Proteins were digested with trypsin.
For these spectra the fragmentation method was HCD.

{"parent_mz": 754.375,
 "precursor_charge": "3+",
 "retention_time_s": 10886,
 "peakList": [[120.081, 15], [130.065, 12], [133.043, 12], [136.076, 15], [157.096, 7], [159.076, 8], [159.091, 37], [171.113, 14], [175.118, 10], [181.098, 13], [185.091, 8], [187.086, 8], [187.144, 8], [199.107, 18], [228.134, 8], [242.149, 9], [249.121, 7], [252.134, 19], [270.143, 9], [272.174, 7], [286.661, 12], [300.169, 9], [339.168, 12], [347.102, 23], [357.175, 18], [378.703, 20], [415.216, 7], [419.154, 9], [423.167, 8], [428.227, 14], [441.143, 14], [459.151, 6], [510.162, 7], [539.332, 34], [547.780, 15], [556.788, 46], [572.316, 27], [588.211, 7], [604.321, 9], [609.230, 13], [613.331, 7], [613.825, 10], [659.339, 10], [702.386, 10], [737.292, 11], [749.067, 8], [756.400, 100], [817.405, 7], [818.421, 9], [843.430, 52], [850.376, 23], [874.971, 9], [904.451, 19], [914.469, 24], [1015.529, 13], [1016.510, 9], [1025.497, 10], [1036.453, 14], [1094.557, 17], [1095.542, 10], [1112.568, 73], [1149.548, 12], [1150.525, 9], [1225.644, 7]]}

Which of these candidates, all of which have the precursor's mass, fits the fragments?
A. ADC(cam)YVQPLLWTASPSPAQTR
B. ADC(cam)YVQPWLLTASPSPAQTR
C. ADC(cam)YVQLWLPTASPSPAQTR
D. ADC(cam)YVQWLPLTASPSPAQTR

It's C: ADC(cam)YVQLWLPTASPSPAQTR. Per candidate, the matched b and y ions number 14 for A, 14 for B, 20 for C and 17 for D.

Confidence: secure
What each peak is: 175.118 -> y_1, 572.316 -> y_5, 286.661 -> y_5²⁺, 659.339 -> y_6, 756.400 -> y_7, 378.703 -> y_7²⁺, 843.430 -> y_8, 914.469 -> y_9, 1112.568 -> y_11, 556.788 -> y_11²⁺, 1225.644 -> y_12, 613.331 -> y_12²⁺, 1095.542 -> y_19²⁺, 347.102 -> b_3, 510.162 -> b_4, 609.230 -> b_5, 737.292 -> b_6, 850.376 -> b_7, 1036.453 -> b_8, 1149.548 -> b_9, 1094.557 -> y_11-H2O, 547.780 -> y_11-H2O²⁺, 604.321 -> y_12-H2O²⁺, 818.421 -> y_15-NH3²⁺, 159.076 -> a_2, 157.096 -> internal-SP-CO, 171.113 -> internal-PT-CO, 181.098 -> internal-PT-H2O, 185.091 -> internal-SP, 199.107 -> internal-PT, 228.134 -> internal-VQ, 242.149 -> internal-QL, 252.134 -> internal-PTA-H2O, 270.143 -> internal-PTA, 272.174 -> internal-LW-CO, 300.169 -> internal-LW, 357.175 -> internal-PTAS, 423.167 -> internal-C(cam)YV, 428.227 -> internal-QLW, 133.043 -> immonium C(cam), 136.076 -> immonium Y, 159.091 -> immonium W